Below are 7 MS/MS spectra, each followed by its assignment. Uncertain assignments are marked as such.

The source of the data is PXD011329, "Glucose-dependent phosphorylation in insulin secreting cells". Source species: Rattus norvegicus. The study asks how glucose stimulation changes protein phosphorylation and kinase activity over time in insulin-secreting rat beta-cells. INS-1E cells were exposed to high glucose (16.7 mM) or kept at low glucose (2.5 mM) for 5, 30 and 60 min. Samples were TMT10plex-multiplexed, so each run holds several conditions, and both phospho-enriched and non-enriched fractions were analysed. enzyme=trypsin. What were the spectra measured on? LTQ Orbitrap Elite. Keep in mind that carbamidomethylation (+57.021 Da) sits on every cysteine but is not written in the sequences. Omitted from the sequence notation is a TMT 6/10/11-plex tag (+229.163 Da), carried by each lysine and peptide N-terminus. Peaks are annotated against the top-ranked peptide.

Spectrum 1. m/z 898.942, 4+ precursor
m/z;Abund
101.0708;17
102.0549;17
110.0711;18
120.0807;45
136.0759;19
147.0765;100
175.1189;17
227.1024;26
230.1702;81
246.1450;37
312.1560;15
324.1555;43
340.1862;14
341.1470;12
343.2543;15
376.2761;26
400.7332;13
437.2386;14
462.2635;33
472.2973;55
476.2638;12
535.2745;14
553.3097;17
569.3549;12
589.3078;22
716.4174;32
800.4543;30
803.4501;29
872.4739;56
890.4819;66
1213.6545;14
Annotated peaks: 147.0765 y1, 230.1702 cleaved tag, 890.4819 b6, 872.4739 b6-18, 472.2973 b2, 120.0807 imm(F), 324.1555 internal-PPE, 246.1450 y2, 716.4174 b4, 800.4543 internal-PDVMK, 803.4501 b5, 227.1024 internal-EP, 101.0708 imm(Q), 102.0549 imm(E), 343.2543 b1, 312.1560 internal-PDV, 340.1862 internal-PEL, 437.2386 internal-PPEL, 341.1470 internal-PQD, 569.3549 b3
Sequence: IEPFSSPPELPDVMKPQDS(ph)GGSANEQAVQ (confidence 0.35); else IEPFSSPPELPDVMKPQDSGGS(ph)ANEQAVQ (confidence 0.35); else IEPFSS(ph)PPELPDVMKPQDSGGSANEQAVQ (confidence 0.15)

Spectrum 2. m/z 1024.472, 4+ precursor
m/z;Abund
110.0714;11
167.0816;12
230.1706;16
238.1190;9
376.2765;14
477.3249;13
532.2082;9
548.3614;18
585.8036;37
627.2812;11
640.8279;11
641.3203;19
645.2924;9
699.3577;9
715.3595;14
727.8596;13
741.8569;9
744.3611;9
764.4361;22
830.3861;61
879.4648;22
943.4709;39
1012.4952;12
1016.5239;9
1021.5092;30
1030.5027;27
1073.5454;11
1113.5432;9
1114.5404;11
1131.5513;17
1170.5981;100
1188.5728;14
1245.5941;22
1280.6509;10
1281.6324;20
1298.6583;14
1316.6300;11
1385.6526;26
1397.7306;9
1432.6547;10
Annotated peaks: 1170.5981 y9, 830.3861 b6, 943.4709 b7, 585.8036 y9^2+, 1021.5092 y17^2+, 1030.5027 b8, 1385.6526 b13-98, 1245.5941 b11, 764.4361 y5, 879.4648 y6, 1281.6324 y10-17, 641.3203 y10-17^2+, 548.3614 y3, 1131.5513 b9, 230.1706 cleaved tag, 1188.5728 b10, 715.3595 b5, 1298.6583 y10, 376.2765 y1, 477.3249 y2, 1012.4952 b8-18, 1073.5454 y8, 110.0714 imm(H), 1316.6300 b12, 640.8279 y10-18^2+, 1114.5404 y19^2+, 1280.6509 y10-18, 1397.7306 y11, 645.2924 internal-PMSESL, 1113.5432 b9-18, 1016.5239 y7, 532.2082 internal-PMSES
Sequence: GQNGEDLSTGGAS(ph)PSAEGEPMSESLVQPGHDSEATK (confidence 0.95)
Monoisotopic mass: 4093.8465 Da
Source protein: Protein HEXIM1 (Hexim1, Q5M9G1)
Protein positions: 91-126

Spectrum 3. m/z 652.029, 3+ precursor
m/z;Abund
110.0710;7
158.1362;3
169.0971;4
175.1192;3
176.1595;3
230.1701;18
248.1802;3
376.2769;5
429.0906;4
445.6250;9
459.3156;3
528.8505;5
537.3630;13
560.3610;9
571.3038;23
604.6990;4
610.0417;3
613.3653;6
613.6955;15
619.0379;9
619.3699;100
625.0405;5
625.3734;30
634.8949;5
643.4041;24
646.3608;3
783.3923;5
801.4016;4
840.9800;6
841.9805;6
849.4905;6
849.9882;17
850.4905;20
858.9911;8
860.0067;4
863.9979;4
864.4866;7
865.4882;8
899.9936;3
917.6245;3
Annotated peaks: 619.3699 precursor-98^3+, 643.4041 y7^2+, 571.3038 b4-98, 230.1701 cleaved tag, 537.3630 y5^2+, 560.3610 y3, 528.8505 y5-17^2+, 783.3923 b6-98, 634.8949 y7-17^2+, 376.2769 y1, 917.6245 y4, 646.3608 precursor-17^3+, 459.3156 y4^2+
Sequence: NTGS(ph)PDRKPSK (confidence 0.95); else NT(ph)GSPDRKPSK (confidence 0.05)
Monoisotopic mass: 1953.0653 Da
Source protein: Tyrosine-protein kinase BAZ1B (Baz1b, A6J0E2)
Protein positions: 308-318

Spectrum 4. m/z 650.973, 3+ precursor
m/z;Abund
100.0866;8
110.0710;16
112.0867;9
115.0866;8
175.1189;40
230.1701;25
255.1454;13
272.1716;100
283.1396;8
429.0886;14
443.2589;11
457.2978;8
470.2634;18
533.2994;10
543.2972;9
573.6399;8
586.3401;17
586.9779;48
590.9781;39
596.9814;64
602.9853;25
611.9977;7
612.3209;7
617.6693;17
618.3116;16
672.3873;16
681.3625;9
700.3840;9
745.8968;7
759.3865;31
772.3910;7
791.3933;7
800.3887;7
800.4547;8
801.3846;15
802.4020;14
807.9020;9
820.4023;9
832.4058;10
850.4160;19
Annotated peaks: 272.1716 y2, 175.1189 y1, 230.1701 cleaved tag, 850.4160 y8-98, 586.3401 b4, 672.3873 a5, 618.3116 precursor-98^3+, 255.1454 y2-17, 112.0867 imm(R-17), 700.3840 b5, 457.2978 b3, 791.3933 b13-98^2+
Sequence: GGLENM(ox)RPPNNSS(ph)PR (confidence 0.85); else GGLENM(ox)RPPNNS(ph)SPR (confidence 0.05)
Monoisotopic mass: 1949.8982 Da
Source protein: Zinc finger and BTB domain containing 1 (Zbtb1, Q672J3)
Protein positions: 444-458

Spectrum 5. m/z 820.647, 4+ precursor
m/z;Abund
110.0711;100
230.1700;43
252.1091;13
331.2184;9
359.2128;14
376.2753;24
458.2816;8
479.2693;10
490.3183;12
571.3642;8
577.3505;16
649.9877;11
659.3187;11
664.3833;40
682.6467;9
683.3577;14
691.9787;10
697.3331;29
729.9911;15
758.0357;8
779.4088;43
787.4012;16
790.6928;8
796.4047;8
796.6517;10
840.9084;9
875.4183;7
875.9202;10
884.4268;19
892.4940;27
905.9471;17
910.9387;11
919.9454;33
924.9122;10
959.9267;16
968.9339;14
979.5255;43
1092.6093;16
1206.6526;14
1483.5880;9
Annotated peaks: 110.0711 imm(H), 979.5255 y7, 230.1700 cleaved tag, 779.4088 y5, 664.3833 y4, 919.9454 b16-98^2+, 892.4940 y6, 376.2753 y1, 884.4268 b15-98^2+, 959.9267 b16-18^2+, 577.3505 y3, 1092.6093 y8, 729.9911 b18^3+, 968.9339 b16^2+, 1206.6526 y9, 683.3577 b11-98^2+, 359.2128 b1, 252.1091 internal-HN, 490.3183 y2, 691.9787 b17^3+, 479.2693 b6^2+, 840.9084 b14-98^2+, 331.2184 a1
Sequence: ENSLQRPAGNS(ph)GEESAHNLSLDSSNK (confidence 0.65); else ENS(ph)LQRPAGNSGEESAHNLSLDSSNK (confidence 0.30)
Source protein: DNA excision repair protein ERCC-6-like (Ercc6l, D4A0G9)
Protein positions: 968-993

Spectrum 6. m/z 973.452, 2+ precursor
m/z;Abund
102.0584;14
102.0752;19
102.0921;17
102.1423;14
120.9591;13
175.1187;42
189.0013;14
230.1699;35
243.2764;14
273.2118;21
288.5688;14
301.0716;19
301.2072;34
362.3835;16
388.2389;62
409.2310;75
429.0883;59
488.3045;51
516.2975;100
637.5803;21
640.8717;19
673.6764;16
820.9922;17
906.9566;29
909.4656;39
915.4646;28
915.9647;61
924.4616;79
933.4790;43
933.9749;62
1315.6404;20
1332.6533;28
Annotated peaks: 516.2975 b3, 924.4616 precursor-98^2+, 409.2310 y3, 388.2389 b2, 488.3045 a3, 175.1187 y1, 230.1699 cleaved tag, 301.2072 b1, 273.2118 a1
Sequence: ASQPGPTAESQSS(ph)PHR (confidence 0.60); else ASQPGPTAES(ph)QSSPHR (confidence 0.15); else ASQPGPTAESQS(ph)SPHR (confidence 0.10)
Source protein: Erythrocyte membrane protein band 4.1-like 2 (Epb41l2, A0A0G2K162)
Protein positions: 46-61

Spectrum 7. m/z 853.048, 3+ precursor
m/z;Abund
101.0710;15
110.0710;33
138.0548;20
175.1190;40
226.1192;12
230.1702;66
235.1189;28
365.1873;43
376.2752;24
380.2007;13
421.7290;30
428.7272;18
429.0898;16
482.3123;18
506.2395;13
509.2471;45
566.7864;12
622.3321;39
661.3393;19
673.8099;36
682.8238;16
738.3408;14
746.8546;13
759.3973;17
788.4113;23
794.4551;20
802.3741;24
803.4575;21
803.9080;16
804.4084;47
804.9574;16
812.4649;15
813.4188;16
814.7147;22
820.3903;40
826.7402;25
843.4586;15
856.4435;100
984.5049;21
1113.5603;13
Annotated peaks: 856.4435 y7, 230.1702 cleaved tag, 509.2471 y4, 365.1873 b4-98^2+, 175.1190 y1, 820.3903 precursor-98^3+, 622.3321 y5, 673.8099 b10-98^2+, 110.0710 imm(H), 421.7290 b5-98^2+, 235.1189 internal-PH, 802.3741 b12-98^2+, 984.5049 y8, 428.7272 y7^2+, 759.3973 y6, 101.0710 imm(Q), 738.3408 b11-98^2+, 1113.5603 y9, 506.2395 b6^2+, 380.2007 y6^2+, 226.1192 internal-QP
Sequence: CRNS(ph)IASCADEQPHIGNYR (confidence 0.99)
Monoisotopic mass: 2556.1202 Da
Source protein: MAP/microtubule affinity-regulating kinase 3 (Mark3, Q8VHF0)
Protein positions: 39-57